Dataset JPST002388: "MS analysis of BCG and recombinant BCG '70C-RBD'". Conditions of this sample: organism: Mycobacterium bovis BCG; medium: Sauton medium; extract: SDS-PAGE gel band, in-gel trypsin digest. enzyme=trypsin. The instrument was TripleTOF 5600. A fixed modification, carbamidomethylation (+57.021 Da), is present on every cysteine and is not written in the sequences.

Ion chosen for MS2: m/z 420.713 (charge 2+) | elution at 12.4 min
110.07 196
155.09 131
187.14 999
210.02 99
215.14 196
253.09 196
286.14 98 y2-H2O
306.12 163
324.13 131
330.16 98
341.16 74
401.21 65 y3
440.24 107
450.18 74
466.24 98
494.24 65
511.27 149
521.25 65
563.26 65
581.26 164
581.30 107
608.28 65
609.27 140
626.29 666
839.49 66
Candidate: VDQPPER (prob. 60%); alternatively another sequence or form (prob. 40%)
Observed mass: 839.411 Da